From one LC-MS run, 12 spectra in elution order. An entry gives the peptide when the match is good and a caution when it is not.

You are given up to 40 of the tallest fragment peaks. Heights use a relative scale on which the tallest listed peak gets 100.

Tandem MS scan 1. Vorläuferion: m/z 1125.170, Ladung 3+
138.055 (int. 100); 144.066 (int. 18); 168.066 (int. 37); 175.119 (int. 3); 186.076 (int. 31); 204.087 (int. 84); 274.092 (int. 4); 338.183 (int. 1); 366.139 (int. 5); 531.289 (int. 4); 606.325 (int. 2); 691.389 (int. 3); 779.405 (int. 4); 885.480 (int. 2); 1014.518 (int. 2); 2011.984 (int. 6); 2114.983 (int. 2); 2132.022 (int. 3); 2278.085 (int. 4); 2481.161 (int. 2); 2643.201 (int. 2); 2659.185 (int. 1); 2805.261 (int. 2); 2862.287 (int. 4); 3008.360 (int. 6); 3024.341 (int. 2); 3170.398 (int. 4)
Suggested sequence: TATTRPKEEQFN[Glycan:HexNAc4Hex3Fuc1]STYR
Estimated probability: 90%
Formula: C138H221N29O68 | Matched intensity: 88% | Backbone bonds with an ion: 5 of 15 | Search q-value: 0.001
Ion assignments:
175.12 y(1)
338.18 y(2)
531.29 b(5)
885.48 b(8)
1014.52 b(9)
138.06 HexNAc fragment oxonium
144.07 HexNAc fragment oxonium
168.07 HexNAc-2H2O oxonium
186.08 HexNAc-H2O oxonium
204.09 HexNAc oxonium
366.14 HexHexNAc oxonium
2132.02 Y1
2278.09 Y1+Fuc
2481.16 Y2+Fuc

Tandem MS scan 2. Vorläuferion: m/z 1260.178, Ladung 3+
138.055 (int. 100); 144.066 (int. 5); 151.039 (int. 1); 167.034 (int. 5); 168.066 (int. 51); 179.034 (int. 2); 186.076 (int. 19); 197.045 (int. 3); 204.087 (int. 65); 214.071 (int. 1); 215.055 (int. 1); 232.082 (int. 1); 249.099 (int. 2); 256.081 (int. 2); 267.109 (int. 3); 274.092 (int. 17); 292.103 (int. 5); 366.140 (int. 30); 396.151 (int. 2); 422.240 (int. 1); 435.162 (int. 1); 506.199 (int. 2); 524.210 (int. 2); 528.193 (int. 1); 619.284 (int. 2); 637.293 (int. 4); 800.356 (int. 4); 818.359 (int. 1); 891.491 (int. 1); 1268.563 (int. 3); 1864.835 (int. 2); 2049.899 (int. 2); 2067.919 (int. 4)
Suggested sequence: EHEGAIYPDN[Glycan:HexNAc4Hex5NeuAc1]TTDFQK
Estimated probability: 90%
Formula: C154H236N26O83 | Matched intensity: 93% | Backbone bonds with an ion: 6 of 15 | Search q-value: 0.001 | Protein match: Ceruloplasmin (CP, F6PQ46) | Protein positions: 128-143 | Organism: Equus caballus
Ion assignments:
422.24 y(3)
267.11 b(2)
396.15 b(3)
524.21 b(5)
637.29 b(6)
800.36 b(7)
249.10 b(2)-H2O
435.16 b(4)-H2O
506.20 b(5)-H2O
619.28 b(6)-H2O
138.06 HexNAc fragment oxonium
144.07 HexNAc fragment oxonium
168.07 HexNAc-2H2O oxonium
186.08 HexNAc-H2O oxonium
204.09 HexNAc oxonium
274.09 NeuAc-H2O oxonium
292.10 NeuAc oxonium
366.14 HexHexNAc oxonium
528.19 Hex2HexNAc oxonium
1864.84 Y0
2067.92 Y1

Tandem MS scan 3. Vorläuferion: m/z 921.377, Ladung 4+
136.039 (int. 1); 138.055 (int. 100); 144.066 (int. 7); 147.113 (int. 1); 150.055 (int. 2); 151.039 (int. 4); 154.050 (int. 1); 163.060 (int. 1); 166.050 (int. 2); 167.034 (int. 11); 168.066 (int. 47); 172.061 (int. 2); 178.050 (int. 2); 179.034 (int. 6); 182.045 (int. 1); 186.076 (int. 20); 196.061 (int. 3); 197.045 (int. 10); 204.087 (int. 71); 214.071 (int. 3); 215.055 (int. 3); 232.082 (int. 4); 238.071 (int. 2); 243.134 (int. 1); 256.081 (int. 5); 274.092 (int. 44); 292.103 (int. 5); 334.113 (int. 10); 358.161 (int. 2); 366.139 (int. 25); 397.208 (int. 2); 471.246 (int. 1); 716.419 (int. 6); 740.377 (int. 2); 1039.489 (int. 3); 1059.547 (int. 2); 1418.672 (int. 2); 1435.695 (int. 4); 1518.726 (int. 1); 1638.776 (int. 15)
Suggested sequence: IEFNHNAN[Glycan:HexNAc5Hex4NeuAc2]VSYK via the M+1 peak
Estimated probability: 90%
Formula: C150H233N25O81 | Matched intensity: 80% | Backbone bonds with an ion: 3 of 11 | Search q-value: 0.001 | Protein match: Complement factor H (CFH, F7E3H8) | Protein positions: 777-788 | Organism: Equus caballus
Ion assignments:
147.11 y(1)
397.21 y(3)
243.13 b(2)
1039.49 b(9)
138.06 HexNAc fragment oxonium
144.07 HexNAc fragment oxonium
168.07 HexNAc-2H2O oxonium
186.08 HexNAc-H2O oxonium
204.09 HexNAc oxonium
274.09 NeuAc-H2O oxonium
292.10 NeuAc oxonium
366.14 HexHexNAc oxonium
1435.70 Y0
1638.78 Y1

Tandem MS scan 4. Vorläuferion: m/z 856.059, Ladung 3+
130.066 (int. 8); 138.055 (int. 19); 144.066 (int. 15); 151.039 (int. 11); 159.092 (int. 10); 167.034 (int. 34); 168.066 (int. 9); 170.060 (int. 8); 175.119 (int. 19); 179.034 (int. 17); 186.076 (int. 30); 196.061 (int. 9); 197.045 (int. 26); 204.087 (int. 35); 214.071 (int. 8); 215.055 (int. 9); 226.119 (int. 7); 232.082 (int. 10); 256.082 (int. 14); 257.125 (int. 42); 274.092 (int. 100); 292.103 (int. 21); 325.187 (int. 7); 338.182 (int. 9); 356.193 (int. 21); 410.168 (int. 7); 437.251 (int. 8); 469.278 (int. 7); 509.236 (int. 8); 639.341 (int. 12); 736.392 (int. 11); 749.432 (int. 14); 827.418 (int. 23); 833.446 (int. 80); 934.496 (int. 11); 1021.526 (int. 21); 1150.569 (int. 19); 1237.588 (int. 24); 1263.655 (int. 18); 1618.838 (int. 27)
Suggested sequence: GAQVLESTPPPHVMR with O-linked sugar of composition HexNAc1Hex1NeuAc2 (+947.323 Da); the site is not settled
Estimated probability: 90%
Ion assignments:
175.12 y(1)
639.34 y(5)
736.39 y(6)
833.45 y(7)
934.50 y(8)
1021.53 y(9)
1150.57 y(10)
1263.66 y(11)
257.13 b(3)
356.19 b(4)
469.28 b(5)
338.18 b(4)-H2O
138.06 HexNAc fragment oxonium
144.07 HexNAc fragment oxonium
168.07 HexNAc-2H2O oxonium
186.08 HexNAc-H2O oxonium
204.09 HexNAc oxonium
274.09 NeuAc-H2O oxonium
292.10 NeuAc oxonium
1618.84 Y0

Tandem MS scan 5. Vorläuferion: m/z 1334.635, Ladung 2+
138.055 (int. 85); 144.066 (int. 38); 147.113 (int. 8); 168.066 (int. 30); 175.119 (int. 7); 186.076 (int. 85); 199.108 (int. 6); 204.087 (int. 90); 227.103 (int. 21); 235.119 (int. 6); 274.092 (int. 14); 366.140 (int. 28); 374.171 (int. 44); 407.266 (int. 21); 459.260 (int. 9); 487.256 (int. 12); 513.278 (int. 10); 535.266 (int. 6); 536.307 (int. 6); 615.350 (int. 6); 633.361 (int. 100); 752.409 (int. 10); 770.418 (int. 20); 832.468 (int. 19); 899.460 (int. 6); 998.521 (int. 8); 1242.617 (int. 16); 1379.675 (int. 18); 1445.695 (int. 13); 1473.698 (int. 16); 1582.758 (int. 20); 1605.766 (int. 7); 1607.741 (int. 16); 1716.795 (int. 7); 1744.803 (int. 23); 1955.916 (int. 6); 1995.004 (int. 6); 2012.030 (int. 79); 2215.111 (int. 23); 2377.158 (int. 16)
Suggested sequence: ASPTRPSSMVVEHPEFLK + O-linked sugar of composition HexNAc1Hex1NeuAc1 (+656.228 Da) (site open)
Estimated probability: 90%
Ion assignments:
147.11 y(1)
407.27 y(3)
536.31 y(4)
633.36 y(5)
770.42 y(6)
899.46 y(7)
513.28 b(5)
1242.62 b(12)
1379.68 b(13)
1605.77 b(15)
615.35 y(5)-H2O
752.41 y(6)-H2O
138.06 HexNAc fragment oxonium
144.07 HexNAc fragment oxonium
168.07 HexNAc-2H2O oxonium
186.08 HexNAc-H2O oxonium
204.09 HexNAc oxonium
274.09 NeuAc-H2O oxonium
366.14 HexHexNAc oxonium
2012.03 Y0
2215.11 Y1
199.11 int PT
227.10 int PE
235.12 int HP
374.17 int PEF
487.26 int PEFL

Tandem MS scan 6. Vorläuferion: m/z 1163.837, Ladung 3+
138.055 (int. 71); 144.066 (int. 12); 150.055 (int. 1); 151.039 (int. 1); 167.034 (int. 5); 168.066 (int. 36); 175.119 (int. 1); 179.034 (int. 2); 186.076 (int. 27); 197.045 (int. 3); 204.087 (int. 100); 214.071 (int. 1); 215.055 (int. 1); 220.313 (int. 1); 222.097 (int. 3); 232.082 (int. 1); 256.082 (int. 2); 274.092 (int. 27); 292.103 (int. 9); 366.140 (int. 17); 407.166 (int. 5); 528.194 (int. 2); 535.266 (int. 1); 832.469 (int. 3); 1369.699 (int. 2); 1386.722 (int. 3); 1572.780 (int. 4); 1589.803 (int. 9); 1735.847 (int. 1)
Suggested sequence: no peptide assigned

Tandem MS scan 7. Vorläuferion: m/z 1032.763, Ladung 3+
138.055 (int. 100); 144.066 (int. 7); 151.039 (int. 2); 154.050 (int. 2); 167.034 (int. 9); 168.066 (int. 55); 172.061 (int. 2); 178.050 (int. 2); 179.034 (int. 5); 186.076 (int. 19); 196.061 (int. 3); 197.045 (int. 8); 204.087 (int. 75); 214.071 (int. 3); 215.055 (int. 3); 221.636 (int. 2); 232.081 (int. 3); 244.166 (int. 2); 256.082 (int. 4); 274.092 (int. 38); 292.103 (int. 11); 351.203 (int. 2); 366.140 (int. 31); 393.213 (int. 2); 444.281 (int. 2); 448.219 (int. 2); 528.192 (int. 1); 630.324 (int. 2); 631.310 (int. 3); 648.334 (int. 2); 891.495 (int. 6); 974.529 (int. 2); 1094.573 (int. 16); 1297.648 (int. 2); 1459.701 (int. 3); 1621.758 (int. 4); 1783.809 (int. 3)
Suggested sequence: YAN[Glycan:HexNAc4Hex5NeuAc2]VSLPK
Estimated probability: 90%
Formula: C125H202N16O73 | Matched intensity: 88% | Backbone bonds with an ion: 2 of 7 | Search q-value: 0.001 | Protein match: Serpin family A member 1 (SERPINA1, A0A5F5PRE7) | Protein positions: 310-317 | Organism: Equus caballus
Ion assignments:
244.17 y(2)
444.28 y(4)
448.22 b(4)
648.33 b(6)
630.32 b(6)-H2O
631.31 b(6)-NH3
138.06 HexNAc fragment oxonium
144.07 HexNAc fragment oxonium
168.07 HexNAc-2H2O oxonium
186.08 HexNAc-H2O oxonium
204.09 HexNAc oxonium
274.09 NeuAc-H2O oxonium
292.10 NeuAc oxonium
366.14 HexHexNAc oxonium
528.19 Hex2HexNAc oxonium
891.50 Y0
1094.57 Y1
1297.65 Y2
1459.70 Y3
1621.76 Y4
1783.81 Y5

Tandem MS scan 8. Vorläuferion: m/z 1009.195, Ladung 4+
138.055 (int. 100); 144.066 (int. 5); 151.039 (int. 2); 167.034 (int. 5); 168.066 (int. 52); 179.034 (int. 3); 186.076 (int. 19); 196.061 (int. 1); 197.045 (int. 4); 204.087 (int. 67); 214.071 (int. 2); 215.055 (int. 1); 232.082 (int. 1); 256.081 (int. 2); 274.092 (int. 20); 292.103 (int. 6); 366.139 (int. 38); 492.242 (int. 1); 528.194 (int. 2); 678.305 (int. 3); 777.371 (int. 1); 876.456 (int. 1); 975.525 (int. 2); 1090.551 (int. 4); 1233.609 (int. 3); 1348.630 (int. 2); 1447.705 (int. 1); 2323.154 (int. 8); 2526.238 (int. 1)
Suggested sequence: no confident match

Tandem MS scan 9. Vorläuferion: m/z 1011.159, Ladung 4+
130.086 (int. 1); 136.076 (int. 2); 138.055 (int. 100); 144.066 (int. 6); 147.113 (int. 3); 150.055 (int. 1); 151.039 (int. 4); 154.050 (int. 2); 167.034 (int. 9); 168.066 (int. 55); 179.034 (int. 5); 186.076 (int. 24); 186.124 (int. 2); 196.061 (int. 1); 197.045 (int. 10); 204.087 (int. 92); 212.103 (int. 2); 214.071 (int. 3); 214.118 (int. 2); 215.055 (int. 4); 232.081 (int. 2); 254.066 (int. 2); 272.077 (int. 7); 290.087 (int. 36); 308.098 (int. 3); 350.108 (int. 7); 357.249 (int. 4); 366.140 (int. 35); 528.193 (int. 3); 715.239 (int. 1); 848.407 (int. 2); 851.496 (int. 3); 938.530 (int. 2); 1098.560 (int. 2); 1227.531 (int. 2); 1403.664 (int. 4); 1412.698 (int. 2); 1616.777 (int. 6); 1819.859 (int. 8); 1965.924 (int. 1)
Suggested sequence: N[Glycan:HexNAc5Hex4Fuc1NeuGc2]VSSMC[Carbamidomethyl]SPNSPVPIK via the M+1 peak
Estimated probability: 90%
Formula: C159H262N26O90S2 | Matched intensity: 86% | Backbone bonds with an ion: 6 of 14 | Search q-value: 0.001 | Protein match: Ig mu chain C region (IGHM, A0A3Q2H908) | Protein positions: 336-350 | Organism: Equus caballus
Ion assignments:
147.11 y(1)
357.25 y(3)
851.50 y(8)
938.53 y(9)
1098.56 y(10)
1403.66 y(13)
214.12 b(2)
130.09 y(1)-NH3
186.12 a(2)
138.06 HexNAc fragment oxonium
144.07 HexNAc fragment oxonium
168.07 HexNAc-2H2O oxonium
186.08 HexNAc-H2O oxonium
204.09 HexNAc oxonium
290.09 NeuGc-H2O oxonium
308.10 NeuGc oxonium
366.14 HexHexNAc oxonium
528.19 Hex2HexNAc oxonium
1616.78 Y0
1819.86 Y1
1965.92 Y1+Fuc
212.10 int PN

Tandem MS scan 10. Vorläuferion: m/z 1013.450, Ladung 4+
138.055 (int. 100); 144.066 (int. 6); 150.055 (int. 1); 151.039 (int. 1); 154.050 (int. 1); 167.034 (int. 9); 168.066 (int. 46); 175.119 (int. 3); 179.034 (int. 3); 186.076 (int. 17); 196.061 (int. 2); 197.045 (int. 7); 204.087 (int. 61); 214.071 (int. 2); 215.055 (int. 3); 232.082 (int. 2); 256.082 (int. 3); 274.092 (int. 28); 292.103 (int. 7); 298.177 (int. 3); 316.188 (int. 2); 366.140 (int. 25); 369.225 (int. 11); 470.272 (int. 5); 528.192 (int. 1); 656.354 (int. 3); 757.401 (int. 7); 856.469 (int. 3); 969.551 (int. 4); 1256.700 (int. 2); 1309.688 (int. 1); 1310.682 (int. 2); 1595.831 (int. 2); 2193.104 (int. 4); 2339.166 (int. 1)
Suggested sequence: FIN[Glycan:HexNAc4Hex5Fuc1NeuAc1]ETESTVIVTWTPPR via the M+1 peak
Estimated probability: 90%
Formula: C170H269N27O85 | Matched intensity: 88% | Backbone bonds with an ion: 8 of 16 | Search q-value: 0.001 | Protein match: Fibronectin (FN1, Q28377) | Protein positions: 1005-1021 | Organism: Equus caballus
Ion assignments:
175.12 y(1)
369.23 y(3)
470.27 y(4)
656.35 y(5)
757.40 y(6)
856.47 y(7)
969.55 y(8)
1256.70 y(11)
138.06 HexNAc fragment oxonium
144.07 HexNAc fragment oxonium
168.07 HexNAc-2H2O oxonium
186.08 HexNAc-H2O oxonium
204.09 HexNAc oxonium
274.09 NeuAc-H2O oxonium
292.10 NeuAc oxonium
366.14 HexHexNAc oxonium
528.19 Hex2HexNAc oxonium
2193.10 Y1
2339.17 Y1+Fuc

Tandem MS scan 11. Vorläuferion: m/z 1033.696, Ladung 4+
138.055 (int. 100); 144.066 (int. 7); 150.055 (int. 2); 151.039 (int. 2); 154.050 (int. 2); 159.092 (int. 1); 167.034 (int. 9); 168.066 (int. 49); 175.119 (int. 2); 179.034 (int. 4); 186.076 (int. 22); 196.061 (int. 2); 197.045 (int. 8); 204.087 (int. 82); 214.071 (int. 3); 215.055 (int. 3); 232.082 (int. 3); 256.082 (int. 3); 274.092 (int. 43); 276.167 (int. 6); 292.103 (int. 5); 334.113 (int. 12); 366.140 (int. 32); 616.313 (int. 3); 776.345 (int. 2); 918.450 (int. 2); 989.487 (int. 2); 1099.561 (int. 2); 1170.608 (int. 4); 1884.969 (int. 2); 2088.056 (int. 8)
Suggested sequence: KVC[Carbamidomethyl]LDC[Carbamidomethyl]PLLAPLN[Glycan:HexNAc5Hex4NeuAc2]DTR via the M+1 peak
Estimated probability: 90%
Formula: C166H276N30O86S2 | Matched intensity: 86% | Backbone bonds with an ion: 6 of 15 | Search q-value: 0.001 | Protein match: Alpha-2-HS-glycoprotein (AHSG, A0A5F5Q0V8) | Protein positions: 143-158 | Organism: Equus caballus
Ion assignments:
175.12 y(1)
276.17 y(2)
616.31 b(5)
776.35 b(6)
1099.56 b(9)
1170.61 b(10)
138.06 HexNAc fragment oxonium
144.07 HexNAc fragment oxonium
168.07 HexNAc-2H2O oxonium
186.08 HexNAc-H2O oxonium
204.09 HexNAc oxonium
274.09 NeuAc-H2O oxonium
292.10 NeuAc oxonium
366.14 HexHexNAc oxonium
1884.97 Y0
2088.06 Y1

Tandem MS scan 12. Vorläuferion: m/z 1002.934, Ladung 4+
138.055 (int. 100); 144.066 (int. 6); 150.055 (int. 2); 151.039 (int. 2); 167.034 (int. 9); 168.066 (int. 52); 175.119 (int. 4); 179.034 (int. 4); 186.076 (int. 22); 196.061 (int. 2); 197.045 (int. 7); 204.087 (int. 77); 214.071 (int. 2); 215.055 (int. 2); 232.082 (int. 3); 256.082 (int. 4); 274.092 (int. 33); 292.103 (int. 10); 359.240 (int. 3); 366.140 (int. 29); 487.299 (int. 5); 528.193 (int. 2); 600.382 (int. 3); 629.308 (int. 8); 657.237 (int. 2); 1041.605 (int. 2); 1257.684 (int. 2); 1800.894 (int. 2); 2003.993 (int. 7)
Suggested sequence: AENQTSEAEQLIQAIR plus an N-glycan near 2206 Da; its composition is open, taking the precursor as the M+2 isotope peak
Estimated probability: 90%
Ion assignments:
175.12 y(1)
359.24 y(3)
487.30 y(4)
600.38 y(5)
1041.61 y(9)
1257.68 y(11)
138.06 HexNAc fragment oxonium
144.07 HexNAc fragment oxonium
168.07 HexNAc-2H2O oxonium
186.08 HexNAc-H2O oxonium
204.09 HexNAc oxonium
274.09 NeuAc-H2O oxonium
292.10 NeuAc oxonium
366.14 HexHexNAc oxonium
528.19 Hex2HexNAc oxonium
657.24 HexHexNAcNeuAc oxonium
1800.89 Y0
2003.99 Y1

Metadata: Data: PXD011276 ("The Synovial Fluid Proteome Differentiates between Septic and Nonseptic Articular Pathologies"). The sample was taken from Equus caballus. The study profiles the equine synovial fluid proteome to find protein markers that separate septic from non-septic joint disease, and osteoarthritis from osteochondrosis. Synovial fluid from clinically diagnosed horses and from healthy abattoir joints was compared by label-free quantitative proteomics. The runs here cover the healthy, osteoarthritis and osteochondrosis groups. Conditions of this sample: material: synovial fluid; health: osteochondrosis; extract: ProteoMiner low-abundance protein enrichment, on-bead tryptic digest. Digestion was done with trypsin. The mass spectrometer was Q Exactive.